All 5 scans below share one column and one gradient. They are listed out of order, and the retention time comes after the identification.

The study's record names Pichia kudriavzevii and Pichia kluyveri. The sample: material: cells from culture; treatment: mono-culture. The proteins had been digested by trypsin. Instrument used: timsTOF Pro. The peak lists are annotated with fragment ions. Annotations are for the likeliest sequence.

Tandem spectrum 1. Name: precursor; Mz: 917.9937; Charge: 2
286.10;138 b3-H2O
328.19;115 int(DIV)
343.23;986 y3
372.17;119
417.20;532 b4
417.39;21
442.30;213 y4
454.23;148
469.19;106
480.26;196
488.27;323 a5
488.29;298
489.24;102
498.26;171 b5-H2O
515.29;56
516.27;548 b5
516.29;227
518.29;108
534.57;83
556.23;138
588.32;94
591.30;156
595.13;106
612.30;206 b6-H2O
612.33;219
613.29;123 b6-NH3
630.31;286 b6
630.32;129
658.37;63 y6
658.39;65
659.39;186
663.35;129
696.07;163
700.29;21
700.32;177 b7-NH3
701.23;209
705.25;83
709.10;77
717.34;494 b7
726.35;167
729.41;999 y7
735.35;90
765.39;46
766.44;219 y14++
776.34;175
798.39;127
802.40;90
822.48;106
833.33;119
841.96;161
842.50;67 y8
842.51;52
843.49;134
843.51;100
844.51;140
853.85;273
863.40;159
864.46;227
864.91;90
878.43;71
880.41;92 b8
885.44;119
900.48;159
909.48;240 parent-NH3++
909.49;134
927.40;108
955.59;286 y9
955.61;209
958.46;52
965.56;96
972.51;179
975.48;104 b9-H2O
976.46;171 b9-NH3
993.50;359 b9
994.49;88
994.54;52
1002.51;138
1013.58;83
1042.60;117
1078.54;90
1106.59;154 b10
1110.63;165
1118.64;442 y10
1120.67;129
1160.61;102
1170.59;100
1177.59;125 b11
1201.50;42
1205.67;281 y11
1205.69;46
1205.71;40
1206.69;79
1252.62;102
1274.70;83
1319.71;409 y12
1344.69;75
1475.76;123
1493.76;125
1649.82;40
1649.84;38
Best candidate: STDIVNSYILAESVPVK (very high)
Elution time: 24.2 minutes

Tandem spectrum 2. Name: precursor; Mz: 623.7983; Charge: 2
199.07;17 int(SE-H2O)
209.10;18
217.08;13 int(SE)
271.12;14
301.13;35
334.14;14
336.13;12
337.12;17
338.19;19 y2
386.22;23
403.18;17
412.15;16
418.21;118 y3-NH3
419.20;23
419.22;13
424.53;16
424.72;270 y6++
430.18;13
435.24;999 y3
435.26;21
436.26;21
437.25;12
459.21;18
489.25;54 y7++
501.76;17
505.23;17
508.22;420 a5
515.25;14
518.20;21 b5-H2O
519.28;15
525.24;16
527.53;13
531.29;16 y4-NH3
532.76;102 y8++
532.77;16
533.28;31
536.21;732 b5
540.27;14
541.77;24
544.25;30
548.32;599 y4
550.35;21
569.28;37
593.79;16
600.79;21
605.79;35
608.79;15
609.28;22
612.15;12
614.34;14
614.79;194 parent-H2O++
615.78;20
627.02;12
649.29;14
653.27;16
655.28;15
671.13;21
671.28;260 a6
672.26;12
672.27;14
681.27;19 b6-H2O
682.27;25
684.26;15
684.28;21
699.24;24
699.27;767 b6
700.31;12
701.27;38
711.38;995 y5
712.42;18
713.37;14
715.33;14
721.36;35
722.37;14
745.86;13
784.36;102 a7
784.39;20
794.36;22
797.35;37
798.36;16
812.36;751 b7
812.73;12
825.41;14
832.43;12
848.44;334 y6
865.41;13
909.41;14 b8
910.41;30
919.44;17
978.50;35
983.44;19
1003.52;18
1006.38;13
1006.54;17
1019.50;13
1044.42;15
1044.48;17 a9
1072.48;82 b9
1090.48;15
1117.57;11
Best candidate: [Gln->pyro-Glu]-QASEHYIPYR (very high)
Elution time: 15.5 minutes

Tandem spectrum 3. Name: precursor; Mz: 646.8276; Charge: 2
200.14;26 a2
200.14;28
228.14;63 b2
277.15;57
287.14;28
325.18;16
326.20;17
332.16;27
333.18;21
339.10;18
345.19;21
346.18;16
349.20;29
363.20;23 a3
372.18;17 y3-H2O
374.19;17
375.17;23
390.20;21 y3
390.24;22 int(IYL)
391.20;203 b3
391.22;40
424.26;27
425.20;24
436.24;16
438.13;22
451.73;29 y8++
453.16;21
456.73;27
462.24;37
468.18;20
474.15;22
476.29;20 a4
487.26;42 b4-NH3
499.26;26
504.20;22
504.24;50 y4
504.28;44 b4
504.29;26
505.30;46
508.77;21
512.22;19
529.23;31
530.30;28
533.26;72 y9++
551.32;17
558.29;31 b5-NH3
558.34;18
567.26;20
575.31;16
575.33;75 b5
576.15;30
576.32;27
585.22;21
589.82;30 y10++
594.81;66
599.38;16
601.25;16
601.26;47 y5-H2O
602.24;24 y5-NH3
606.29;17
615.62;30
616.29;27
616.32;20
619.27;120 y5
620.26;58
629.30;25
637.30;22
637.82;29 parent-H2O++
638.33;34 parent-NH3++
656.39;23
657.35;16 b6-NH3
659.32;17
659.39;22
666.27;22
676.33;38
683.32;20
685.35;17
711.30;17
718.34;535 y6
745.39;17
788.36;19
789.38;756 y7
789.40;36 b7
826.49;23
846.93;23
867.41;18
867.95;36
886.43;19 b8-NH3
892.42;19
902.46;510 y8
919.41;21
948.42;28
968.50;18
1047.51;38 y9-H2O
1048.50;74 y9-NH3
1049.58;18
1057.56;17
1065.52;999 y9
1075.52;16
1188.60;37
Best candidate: NIYLAVDNENK (very high)
Elution time: 16.8 minutes

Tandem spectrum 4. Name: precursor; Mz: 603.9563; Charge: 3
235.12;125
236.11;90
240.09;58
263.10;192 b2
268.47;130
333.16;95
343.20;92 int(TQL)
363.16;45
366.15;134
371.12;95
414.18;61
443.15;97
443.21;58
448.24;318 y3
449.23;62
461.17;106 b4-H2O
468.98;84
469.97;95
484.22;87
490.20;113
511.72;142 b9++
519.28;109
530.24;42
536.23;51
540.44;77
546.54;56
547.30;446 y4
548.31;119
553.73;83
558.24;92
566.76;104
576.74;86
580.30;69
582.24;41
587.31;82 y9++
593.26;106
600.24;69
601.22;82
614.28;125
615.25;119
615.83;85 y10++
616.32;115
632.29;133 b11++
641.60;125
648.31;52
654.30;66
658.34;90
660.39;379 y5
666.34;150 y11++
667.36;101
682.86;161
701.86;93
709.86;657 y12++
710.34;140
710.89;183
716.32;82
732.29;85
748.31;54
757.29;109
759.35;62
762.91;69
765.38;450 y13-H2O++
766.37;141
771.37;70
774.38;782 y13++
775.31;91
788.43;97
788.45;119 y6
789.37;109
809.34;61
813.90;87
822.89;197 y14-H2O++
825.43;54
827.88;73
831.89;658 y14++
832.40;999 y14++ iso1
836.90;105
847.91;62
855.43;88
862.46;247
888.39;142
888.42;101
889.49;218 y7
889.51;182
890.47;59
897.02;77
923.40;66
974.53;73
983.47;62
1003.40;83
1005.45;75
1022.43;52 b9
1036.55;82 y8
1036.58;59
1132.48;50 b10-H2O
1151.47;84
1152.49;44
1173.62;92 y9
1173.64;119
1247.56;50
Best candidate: FDESTGHFTQLVWSR (very high)
Elution time: 22.3 minutes

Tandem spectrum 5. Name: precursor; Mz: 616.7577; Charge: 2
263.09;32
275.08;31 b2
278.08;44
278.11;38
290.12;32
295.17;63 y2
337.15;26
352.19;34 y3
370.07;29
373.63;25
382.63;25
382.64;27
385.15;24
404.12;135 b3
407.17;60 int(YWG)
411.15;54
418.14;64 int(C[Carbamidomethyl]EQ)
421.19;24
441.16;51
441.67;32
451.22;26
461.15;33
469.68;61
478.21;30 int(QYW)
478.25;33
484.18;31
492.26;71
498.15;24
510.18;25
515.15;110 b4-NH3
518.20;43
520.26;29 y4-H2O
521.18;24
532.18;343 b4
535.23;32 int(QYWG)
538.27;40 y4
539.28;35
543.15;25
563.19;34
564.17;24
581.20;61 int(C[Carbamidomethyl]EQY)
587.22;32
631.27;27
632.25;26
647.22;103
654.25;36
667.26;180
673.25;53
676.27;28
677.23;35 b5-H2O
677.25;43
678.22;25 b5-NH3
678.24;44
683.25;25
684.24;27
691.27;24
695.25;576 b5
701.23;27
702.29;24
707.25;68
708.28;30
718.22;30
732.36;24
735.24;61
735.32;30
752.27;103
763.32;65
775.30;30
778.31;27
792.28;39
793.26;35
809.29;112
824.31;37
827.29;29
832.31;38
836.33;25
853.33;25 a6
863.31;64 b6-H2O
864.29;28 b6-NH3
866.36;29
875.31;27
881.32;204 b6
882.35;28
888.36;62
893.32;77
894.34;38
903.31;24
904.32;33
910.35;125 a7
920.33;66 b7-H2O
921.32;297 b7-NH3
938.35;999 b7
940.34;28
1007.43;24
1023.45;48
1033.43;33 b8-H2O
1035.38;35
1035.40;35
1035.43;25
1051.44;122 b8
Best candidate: NC[Carbamidomethyl]EQYWGIY (very high)
Elution time: 23.0 minutes